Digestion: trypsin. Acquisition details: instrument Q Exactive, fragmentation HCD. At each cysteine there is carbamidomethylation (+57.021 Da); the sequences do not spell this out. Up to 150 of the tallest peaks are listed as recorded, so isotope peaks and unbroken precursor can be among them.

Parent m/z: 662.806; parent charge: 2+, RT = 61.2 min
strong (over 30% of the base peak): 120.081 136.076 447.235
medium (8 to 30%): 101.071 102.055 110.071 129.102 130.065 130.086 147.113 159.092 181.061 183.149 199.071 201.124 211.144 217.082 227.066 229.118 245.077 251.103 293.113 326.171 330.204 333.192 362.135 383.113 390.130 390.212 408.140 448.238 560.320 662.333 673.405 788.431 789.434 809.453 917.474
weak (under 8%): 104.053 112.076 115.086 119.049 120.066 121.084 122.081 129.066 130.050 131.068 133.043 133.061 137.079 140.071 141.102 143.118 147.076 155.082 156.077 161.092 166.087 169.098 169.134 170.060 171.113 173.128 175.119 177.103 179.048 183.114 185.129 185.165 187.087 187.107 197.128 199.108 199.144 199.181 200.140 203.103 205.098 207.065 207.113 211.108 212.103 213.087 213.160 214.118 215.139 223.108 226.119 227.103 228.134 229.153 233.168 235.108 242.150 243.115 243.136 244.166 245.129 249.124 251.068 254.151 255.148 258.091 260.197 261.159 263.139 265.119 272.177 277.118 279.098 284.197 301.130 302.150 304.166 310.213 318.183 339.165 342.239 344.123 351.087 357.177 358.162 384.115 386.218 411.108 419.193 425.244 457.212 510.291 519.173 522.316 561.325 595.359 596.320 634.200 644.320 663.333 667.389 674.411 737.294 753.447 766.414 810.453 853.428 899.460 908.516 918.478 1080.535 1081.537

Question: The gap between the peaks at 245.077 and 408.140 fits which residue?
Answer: The separation is 163.063, consistent with tyrosine (Y) at residue mass 163.063.

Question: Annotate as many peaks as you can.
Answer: y1 +K = 147.11, y2 +W = 333.19, y3 +G = 390.21, y4 +G = 447.24, y5 +I = 560.32, y6 +I = 673.41, y7 +D = 788.43, y8 +E = 917.47, y9 +Y = 1080.54, b2 +ED = 245.08, b3 +Y = 408.14, y1-H2O = 129.10, y1-NH3 = 130.09, y8-H2O = 899.46, b2-H2O = 227.07, b3-H2O = 390.13, b4-H2O = 519.17, b5-H2O = 634.20, a1 = 102.06, a2 = 217.08, IG-CO internal = 143.12, IG internal = 171.11, DI-CO internal = 201.12, IGG internal = 228.13, DI internal = 229.12, DY-CO internal = 251.10, YE-CO internal = 265.12, DY internal = 279.10, IIG internal = 284.20, YE internal = 293.11, GGW internal = 301.13, EDI internal = 358.16, immonium Y = 136.08, immonium W = 159.09, immonium Y M+1 = 137.08, y4 M+1 = 448.24, y5 M+1 = 561.33, y6 M+1 = 674.41, y7 M+1 = 789.43, y8 M+1 = 918.48, y9 M+1 = 1081.54

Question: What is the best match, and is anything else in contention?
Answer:
1) EDYEDIIGGWK (confident)

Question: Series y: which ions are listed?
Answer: y1, y2, y3, y4, y5, y6, y7, y8 and y9.

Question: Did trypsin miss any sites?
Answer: Missed cleavages: none.

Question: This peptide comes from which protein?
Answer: Phosphoethanolamine N-methyltransferase 3 (NMT3, Q9C6B9, Arabidopsis thaliana), residues 459 to 469; number of other genes with the same peptide: 3.